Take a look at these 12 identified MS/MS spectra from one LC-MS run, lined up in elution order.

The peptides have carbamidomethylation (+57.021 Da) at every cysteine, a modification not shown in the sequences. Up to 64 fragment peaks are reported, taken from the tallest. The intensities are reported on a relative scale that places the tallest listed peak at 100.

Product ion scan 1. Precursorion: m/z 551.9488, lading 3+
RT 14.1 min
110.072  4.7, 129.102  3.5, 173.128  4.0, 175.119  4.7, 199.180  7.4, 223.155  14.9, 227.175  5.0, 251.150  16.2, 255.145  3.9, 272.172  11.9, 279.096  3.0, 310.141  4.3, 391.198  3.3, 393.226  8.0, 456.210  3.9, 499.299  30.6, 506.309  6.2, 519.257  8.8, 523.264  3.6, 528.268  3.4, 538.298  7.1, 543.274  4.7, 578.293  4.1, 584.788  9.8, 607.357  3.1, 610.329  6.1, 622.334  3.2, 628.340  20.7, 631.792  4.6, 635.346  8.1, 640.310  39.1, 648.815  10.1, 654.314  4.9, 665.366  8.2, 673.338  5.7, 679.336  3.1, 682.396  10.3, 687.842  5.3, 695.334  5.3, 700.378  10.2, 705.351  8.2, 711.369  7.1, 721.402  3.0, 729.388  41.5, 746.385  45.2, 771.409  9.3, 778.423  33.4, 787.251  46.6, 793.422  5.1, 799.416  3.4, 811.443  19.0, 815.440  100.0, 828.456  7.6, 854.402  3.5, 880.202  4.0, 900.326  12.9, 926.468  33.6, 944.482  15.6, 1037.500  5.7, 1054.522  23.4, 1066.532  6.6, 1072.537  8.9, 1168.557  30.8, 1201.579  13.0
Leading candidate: GVVHITGGGM[+15.9949]TENIPR (prob. 0.99)
Mods: oxidation on M10 | Formula: C69H116N22O23S | Calculated mass: 1652.8304 Da | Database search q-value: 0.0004 | Protein match: Phosphoribosylformylglycinamidine cyclo-ligase (PPAR00522_LOCUS17058, A0A7S0VJZ2) | Position in protein: 268-283
Marked peaks:
mz,ion
110.07,imm H
129.10,a2
175.12,y1
255.15,y2-NH3
272.17,y2
393.23,b4
499.30,y4
506.31,b5
607.36,b6
610.33,y5-H2O
628.34,y5
721.40,b8
729.39,y6
778.42,b9
926.47,y9-CH4SO

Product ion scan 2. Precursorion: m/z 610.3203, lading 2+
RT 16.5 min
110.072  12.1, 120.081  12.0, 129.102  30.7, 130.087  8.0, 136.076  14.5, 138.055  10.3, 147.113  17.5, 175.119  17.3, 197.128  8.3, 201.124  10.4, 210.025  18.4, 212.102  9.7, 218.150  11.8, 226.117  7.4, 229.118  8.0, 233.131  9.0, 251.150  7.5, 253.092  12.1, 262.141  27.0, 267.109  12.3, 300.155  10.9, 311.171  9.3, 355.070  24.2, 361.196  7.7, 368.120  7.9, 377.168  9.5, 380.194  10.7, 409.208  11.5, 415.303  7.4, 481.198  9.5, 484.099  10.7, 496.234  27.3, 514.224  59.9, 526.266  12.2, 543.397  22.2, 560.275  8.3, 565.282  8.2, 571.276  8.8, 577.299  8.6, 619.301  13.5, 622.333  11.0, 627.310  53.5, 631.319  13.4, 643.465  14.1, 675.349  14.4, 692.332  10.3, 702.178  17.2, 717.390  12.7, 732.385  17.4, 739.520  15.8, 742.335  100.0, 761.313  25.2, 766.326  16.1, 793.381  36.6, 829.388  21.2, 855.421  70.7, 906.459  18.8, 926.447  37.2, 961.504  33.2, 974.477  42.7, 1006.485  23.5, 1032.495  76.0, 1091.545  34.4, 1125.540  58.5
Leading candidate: KNAITDMVEAK (prob. 0.90)
Mods: none | Formula: C51H90N14O18S | Calculated mass: 1218.6278 Da | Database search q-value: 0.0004
Marked peaks:
mz,ion
129.10,y1-H2O
130.09,y1-NH3
147.11,y1
201.12,y2-NH3
218.15,y2
226.12,b2-NH3
560.28,y5-NH3
577.30,y5
692.33,y6
793.38,y7
906.46,y8
1091.55,y10

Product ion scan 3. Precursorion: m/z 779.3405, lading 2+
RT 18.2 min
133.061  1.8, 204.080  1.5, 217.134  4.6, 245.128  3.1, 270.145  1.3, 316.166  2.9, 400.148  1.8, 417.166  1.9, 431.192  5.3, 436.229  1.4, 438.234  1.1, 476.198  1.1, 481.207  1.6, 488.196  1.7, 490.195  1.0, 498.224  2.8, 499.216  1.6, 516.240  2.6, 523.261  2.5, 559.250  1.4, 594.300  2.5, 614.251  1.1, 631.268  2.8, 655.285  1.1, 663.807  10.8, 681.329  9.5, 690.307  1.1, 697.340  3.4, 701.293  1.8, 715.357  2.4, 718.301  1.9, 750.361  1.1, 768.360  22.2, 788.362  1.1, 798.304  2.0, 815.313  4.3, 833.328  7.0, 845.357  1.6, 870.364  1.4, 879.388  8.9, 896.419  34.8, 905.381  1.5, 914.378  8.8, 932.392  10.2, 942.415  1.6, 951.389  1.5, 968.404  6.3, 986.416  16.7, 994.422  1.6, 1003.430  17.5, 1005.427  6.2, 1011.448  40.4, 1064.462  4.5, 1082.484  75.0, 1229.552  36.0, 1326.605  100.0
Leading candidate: ACPFADQSSASGGFR (prob. 0.99)
Mods: only the fixed ones | Formula: C65H96N20O23S | Calculated mass: 1556.6678 Da | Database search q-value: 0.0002 | Protein match: Eukaryotic translation initiation factor 3 subunit 7 (PPAR00522_LOCUS16816, A0A7S0YMD9) | Position in protein: 325-339
Marked peaks:
mz,ion
204.08,a2
217.13,internal-PF-CO
245.13,internal-PF
316.17,internal-PFA
431.19,internal-PFAD
436.23,y4
476.20,b4
523.26,y5
559.25,internal-PFADQ
594.30,y6
663.81,y13++
681.33,y7
768.36,y8
879.39,y9-NH3
896.42,y9
994.42,y10-NH3
1011.45,y10
1082.48,y11
1229.55,y12
1326.61,y13

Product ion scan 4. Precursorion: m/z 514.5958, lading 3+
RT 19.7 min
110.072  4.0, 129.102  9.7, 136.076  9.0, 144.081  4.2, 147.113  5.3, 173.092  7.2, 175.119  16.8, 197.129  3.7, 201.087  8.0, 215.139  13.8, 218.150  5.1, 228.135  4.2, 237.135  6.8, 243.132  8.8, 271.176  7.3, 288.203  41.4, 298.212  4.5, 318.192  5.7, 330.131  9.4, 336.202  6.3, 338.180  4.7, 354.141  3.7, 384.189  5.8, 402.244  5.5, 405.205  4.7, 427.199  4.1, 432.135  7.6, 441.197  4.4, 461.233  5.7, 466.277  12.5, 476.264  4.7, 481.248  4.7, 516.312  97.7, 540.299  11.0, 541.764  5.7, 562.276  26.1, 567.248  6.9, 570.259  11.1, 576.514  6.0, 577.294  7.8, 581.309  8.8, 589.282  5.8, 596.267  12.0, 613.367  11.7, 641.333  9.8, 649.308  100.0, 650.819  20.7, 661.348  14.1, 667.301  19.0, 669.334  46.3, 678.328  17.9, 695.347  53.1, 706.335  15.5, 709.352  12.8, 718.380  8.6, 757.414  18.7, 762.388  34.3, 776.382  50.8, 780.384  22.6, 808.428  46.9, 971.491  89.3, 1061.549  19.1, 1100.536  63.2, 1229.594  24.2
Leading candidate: LETHDLALSCNIR (prob. 0.99)
Mods: only the fixed ones | Formula: C64H108N20O22S | Calculated mass: 1540.7668 Da | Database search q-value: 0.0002 | Protein match: Aldose 1-epimerase (PPAR00522_LOCUS17706, A0A7S0YNI9) | Position in protein: 185-197
Marked peaks:
mz,ion
110.07,imm H
175.12,y1
215.14,a2
243.13,b2
271.18,y2-NH3
288.20,y2
298.21,internal-LAL
354.14,internal-THD
402.24,y3
481.25,b4
562.28,y4
596.27,b5
641.33,y11-H2O++
649.31,y5
706.34,y12-NH3++
709.35,b6
762.39,y6
780.38,b7
1061.55,y9
Apparently also in the isolation window: LEAEEYLNDRYK/3 at m/z 514.92, with y1 147.11, y3 466.28, y5 695.35, y6 808.43, y7 971.49, y8 1100.54

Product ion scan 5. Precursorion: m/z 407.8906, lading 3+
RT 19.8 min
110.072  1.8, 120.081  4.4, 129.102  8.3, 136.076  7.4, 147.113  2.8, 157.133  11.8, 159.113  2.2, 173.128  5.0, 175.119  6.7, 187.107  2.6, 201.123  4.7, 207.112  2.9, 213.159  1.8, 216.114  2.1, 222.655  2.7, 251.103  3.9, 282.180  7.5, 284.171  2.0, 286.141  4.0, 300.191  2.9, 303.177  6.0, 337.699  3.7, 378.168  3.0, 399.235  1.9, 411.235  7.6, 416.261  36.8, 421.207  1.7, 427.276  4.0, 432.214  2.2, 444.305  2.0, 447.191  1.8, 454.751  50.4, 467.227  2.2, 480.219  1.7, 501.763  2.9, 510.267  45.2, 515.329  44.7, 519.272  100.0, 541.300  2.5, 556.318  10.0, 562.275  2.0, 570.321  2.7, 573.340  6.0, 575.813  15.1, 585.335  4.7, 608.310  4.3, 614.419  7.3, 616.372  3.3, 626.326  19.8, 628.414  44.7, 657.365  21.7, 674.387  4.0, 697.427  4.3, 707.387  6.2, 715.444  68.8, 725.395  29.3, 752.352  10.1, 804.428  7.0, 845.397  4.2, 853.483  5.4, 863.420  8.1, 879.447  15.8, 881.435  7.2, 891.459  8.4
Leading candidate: ALESFTELRR (prob. 0.99)
Mods: none | Formula: C53H88N16O17 | Calculated mass: 1220.6513 Da | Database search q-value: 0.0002
Marked peaks:
mz,ion
120.08,imm F
157.13,a2
175.12,y1
222.66,y3++
337.70,y5++
378.17,internal-FTE
399.24,internal-ELR
411.24,y6++
427.28,y3-NH3
444.31,y3
454.75,y7++
510.27,y8-H2O++
519.27,y8++
556.32,y4-NH3
573.34,y4
575.81,y9++
657.37,y5-NH3
674.39,y5
804.43,y6-NH3

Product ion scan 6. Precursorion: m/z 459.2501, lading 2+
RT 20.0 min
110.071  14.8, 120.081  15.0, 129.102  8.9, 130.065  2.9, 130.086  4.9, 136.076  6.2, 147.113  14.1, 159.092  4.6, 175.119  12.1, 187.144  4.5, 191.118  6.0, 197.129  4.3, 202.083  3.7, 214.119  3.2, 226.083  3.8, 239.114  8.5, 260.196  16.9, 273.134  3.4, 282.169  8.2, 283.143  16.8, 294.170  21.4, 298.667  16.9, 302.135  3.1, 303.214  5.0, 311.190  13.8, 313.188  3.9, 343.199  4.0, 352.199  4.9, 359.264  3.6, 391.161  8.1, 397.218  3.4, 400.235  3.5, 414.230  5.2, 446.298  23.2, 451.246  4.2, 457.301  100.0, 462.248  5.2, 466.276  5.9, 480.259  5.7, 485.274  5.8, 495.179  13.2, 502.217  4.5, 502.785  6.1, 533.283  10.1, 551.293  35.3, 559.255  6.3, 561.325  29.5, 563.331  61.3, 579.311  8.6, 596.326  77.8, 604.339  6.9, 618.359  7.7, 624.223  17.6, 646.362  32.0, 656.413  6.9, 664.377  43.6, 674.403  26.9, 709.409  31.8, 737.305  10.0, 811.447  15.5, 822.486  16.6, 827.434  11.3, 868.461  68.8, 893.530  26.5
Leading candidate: ENLDSVLK (prob. 0.90)
Mods: none | Formula: C39H68N10O15 | Calculated mass: 916.4866 Da | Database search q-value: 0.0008 | Protein match: Isopropylmalate dehydrogenase-like domain-containing protein (PPAR00522_LOCUS17778, A0A7S0VFD1) | Position in protein: 80-87
Marked peaks:
mz,ion
129.10,y1-H2O
130.09,y1-NH3
147.11,y1
226.08,b2-H2O
260.20,y2
359.26,y3
446.30,y4
561.33,y5
674.40,y6

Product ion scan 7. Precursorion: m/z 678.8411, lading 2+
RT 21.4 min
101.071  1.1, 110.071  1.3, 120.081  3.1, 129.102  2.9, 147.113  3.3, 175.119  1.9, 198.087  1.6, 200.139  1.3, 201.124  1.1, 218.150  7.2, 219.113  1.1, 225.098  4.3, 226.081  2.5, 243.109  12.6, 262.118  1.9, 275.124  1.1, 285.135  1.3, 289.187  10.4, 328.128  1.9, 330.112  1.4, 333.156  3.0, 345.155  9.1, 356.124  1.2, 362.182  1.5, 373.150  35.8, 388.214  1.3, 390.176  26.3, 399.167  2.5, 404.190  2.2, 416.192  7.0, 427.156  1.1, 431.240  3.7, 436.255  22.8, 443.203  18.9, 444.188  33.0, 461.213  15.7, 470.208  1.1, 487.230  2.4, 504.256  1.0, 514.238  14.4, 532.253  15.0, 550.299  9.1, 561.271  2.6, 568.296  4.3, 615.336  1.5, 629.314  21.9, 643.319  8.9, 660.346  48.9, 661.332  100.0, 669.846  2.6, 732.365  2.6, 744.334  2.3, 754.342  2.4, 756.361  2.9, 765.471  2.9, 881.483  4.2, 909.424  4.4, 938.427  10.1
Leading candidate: QSMESLIHHFK (prob. 0.90)
Mods: none | Formula: C60H93N17O17S | Calculated mass: 1355.6656 Da | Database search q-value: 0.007 | Protein match: NADH dehydrogenase subunit 7 (PPAR00522_LOCUS17331, A0A7S0VKR5) | Position in protein: 370-380
Marked peaks:
mz,ion
101.07,a1
110.07,imm H
120.08,imm F
129.10,y1-H2O
147.11,y1
198.09,b2-H2O
330.11,b3-NH3
431.24,y3
532.25,b9++
568.30,y4

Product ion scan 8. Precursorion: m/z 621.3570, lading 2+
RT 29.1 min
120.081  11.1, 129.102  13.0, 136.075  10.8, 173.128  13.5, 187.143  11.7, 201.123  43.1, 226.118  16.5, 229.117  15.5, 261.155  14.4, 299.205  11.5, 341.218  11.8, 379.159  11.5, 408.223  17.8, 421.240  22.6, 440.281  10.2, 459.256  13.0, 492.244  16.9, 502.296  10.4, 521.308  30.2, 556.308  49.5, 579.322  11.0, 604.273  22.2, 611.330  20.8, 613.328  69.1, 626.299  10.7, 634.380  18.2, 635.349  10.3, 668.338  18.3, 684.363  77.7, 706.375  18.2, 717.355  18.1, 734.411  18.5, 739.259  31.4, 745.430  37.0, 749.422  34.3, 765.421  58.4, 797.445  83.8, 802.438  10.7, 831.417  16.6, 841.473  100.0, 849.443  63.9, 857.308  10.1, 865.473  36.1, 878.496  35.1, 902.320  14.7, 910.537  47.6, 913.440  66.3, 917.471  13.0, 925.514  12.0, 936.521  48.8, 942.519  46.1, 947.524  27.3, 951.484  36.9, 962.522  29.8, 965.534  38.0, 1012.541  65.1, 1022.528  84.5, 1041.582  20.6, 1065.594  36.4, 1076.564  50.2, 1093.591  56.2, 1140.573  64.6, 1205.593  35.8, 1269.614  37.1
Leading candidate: SLVTPELLQNK (prob. 0.99)
Mods: none | Formula: C55H96N14O18 | Calculated mass: 1240.7027 Da | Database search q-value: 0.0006 | Protein match: 60S ribosomal protein L27 (PPAR00522_LOCUS6452, A0A7S0YD97) | Position in protein: 93-103
Marked peaks:
mz,ion
129.10,y1-H2O
173.13,a2
201.12,b2
261.16,y2
421.24,y7++
502.30,y4
841.47,y7
942.52,y8
1041.58,y9

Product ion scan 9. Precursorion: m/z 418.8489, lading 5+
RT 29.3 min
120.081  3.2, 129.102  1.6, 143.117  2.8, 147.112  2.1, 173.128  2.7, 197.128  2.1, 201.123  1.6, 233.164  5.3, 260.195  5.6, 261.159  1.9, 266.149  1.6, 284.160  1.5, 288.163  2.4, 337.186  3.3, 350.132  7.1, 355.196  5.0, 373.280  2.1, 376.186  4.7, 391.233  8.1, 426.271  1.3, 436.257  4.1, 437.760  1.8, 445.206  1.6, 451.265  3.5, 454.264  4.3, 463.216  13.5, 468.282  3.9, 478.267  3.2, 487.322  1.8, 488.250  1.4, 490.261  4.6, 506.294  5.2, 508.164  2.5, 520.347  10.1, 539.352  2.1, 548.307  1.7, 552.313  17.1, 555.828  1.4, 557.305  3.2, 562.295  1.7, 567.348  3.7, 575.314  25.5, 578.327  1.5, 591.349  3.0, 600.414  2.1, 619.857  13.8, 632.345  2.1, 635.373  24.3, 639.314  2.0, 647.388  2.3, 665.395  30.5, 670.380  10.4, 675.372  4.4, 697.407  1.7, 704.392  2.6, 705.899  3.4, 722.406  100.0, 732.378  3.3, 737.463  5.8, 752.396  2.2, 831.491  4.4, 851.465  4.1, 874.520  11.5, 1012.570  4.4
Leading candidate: VPVSALLATGAVHHHLVQLK (prob. 0.99)
Mods: none | Formula: C96H160N28O24 | Calculated mass: 2089.2160 Da | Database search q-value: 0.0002
Marked peaks:
mz,ion
129.10,y1-H2O
147.11,y1
197.13,b2
260.20,y2
426.27,a5
436.26,b5-H2O
437.76,y7++
454.26,b5
487.32,y4
506.29,y8++
539.35,a6
555.83,y9++
567.35,b6
591.35,y10++
619.86,y11++
670.38,y12++
697.41,precursor+++
705.90,y13++
737.46,y6
874.52,y7
Apparently also in the isolation window: LSDFLIK/2 at m/z 418.25, with b2 201.12, y3 373.28, b4 463.22, y4 520.35, y5 635.37, y6 722.41

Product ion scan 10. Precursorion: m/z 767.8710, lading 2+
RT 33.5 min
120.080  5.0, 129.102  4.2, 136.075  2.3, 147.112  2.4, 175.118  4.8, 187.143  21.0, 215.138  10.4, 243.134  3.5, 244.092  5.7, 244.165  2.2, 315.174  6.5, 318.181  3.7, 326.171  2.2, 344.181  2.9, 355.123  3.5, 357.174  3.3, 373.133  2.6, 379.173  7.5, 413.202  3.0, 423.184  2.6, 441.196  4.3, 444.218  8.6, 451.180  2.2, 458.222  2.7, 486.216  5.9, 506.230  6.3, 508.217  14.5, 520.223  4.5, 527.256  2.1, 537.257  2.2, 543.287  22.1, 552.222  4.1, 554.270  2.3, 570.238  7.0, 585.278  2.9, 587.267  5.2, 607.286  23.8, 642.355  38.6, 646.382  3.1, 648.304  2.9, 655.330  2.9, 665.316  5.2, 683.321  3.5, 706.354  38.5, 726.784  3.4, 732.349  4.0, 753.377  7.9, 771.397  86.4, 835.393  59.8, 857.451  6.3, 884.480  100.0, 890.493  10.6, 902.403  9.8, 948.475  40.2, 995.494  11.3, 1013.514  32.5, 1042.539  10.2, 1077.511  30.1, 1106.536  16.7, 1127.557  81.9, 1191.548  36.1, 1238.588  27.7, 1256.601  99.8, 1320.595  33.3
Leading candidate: TLENELEVVEGM[+15.9949]R (prob. 0.99)
Mods: oxidation on M12 | Formula: C63H107N17O25S | Calculated mass: 1533.7345 Da | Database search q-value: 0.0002 | Protein match: Uncharacterized protein (PPAR00522_LOCUS16354, A0A7S0V829) | Position in protein: 209-221
Marked peaks:
mz,ion
175.12,y1
187.14,a2
215.14,b2
315.17,y3-CH4SO
326.17,b3-H2O
344.18,b3
355.12,internal-ENE-H2O
357.17,internal-LEN
373.13,internal-ENE
379.17,y3
441.20,b4-NH3
444.22,y4-CH4SO
458.22,b4
486.22,internal-LENE
508.22,y4
543.29,y5-CH4SO
570.24,b5-NH3
587.27,b5
607.29,y5
642.36,y6-CH4SO
683.32,b6-NH3
706.35,y6
771.40,y7-CH4SO
835.39,y7
884.48,y8-CH4SO
948.48,y8
1077.51,y9
1127.56,y10-CH4SO
1191.55,y10
1256.60,y11-CH4SO
1320.60,y11

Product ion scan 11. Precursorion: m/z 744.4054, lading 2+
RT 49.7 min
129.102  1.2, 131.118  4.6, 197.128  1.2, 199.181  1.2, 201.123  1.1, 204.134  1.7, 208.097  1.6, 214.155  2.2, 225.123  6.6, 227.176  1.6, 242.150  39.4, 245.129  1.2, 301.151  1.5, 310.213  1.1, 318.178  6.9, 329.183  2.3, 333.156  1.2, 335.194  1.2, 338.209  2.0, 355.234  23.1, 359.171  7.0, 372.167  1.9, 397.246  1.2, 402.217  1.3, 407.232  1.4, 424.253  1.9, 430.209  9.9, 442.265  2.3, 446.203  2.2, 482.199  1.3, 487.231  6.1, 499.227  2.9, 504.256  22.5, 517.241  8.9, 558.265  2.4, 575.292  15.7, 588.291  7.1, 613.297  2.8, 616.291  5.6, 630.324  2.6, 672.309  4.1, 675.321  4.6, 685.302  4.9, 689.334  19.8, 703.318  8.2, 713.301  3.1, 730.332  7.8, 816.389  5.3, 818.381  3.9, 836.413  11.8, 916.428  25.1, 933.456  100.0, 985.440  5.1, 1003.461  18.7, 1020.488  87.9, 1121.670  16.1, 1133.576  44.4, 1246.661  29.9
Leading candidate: LQLLSPFNAWNGK (prob. 0.99)
Mods: none | Formula: C70H106N18O18 | Calculated mass: 1486.7932 Da | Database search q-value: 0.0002
Marked peaks:
mz,ion
129.10,y1-H2O
199.18,internal-LL-CO
201.12,internal-LS
204.13,y2
214.16,a2
225.12,b2-NH3
227.18,internal-LL
242.15,b2
245.13,internal-PF
301.15,y3-NH3
318.18,y3
333.16,internal-FNA
338.21,b3-NH3
355.23,b3
359.17,internal-PFN
372.17,internal-NAW
430.21,internal-PFNA
442.27,internal-QLLS
446.20,internal-SPFN
487.23,y4-NH3
504.26,y4
558.27,y5-NH3
575.29,y5
616.29,internal-PFNAW
672.31,y6-NH3
689.33,y6
730.33,internal-PFNAWN
836.41,y7
916.43,y8-NH3
933.46,y8
1003.46,y9-NH3
1020.49,y9
1133.58,y10
1246.66,y11

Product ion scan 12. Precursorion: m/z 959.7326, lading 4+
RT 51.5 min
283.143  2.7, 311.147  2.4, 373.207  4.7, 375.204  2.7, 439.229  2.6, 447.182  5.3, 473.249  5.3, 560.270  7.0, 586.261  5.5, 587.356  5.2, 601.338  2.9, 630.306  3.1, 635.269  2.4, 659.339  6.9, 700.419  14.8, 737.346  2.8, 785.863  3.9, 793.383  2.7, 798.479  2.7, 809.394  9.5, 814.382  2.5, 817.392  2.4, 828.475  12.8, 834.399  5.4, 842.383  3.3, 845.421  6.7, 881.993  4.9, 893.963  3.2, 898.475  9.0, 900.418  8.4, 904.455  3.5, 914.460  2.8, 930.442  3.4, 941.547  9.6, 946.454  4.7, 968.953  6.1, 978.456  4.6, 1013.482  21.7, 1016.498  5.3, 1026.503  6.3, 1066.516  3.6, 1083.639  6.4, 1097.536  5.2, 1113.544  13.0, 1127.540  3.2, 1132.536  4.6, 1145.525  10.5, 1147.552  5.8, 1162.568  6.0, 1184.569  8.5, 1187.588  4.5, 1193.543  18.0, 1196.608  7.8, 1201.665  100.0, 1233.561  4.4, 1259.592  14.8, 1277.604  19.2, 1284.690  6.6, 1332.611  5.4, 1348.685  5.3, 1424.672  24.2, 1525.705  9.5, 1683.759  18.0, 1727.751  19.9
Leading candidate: YFNPIGAHPSGEIGENPVGIPNNLM[+15.9949]PYIQGVALGQR (prob. 0.90)
Mods: oxidation on M25 | Formula: C172H263N47O51S | Calculated mass: 3834.9152 Da | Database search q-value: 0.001 | Protein match: UDP-glucose 4-epimerase (PPAR00522_LOCUS15270, A0A7S0YIF0) | Position in protein: 185-220
Marked peaks:
mz,ion
283.14,a2
439.23,internal-IPNN
586.26,internal-PNNLM[+15.9949]
601.34,y11++
700.42,y7
828.48,y8
842.38,b16++
845.42,y15++
893.96,y16++
900.42,b8
941.55,y9
968.95,b19++
1016.50,b20-H2O++
1066.52,b10-H2O
1201.67,y11
1348.69,y12
1683.76,b16

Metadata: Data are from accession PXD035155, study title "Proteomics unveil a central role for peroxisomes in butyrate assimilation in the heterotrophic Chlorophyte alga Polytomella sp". Organism of origin: Polytomella sp. SAG 198.80. Total cell proteins stacked in 12% SDS-PAGE, in-gel trypsin digestion; nanoLC-MS/MS on Ultimate 3000 RSLCnano with C18 column (80 min gradient) and Q Exactive HF; label-free MS1 quantification. Experimental condition: strain: SAG 198.80; material: cells; medium: HBP medium with butyrate (1 gC/L); time: exponential growth phase. Protease for the digest: trypsin. Spectra were acquired on Q Exactive HF.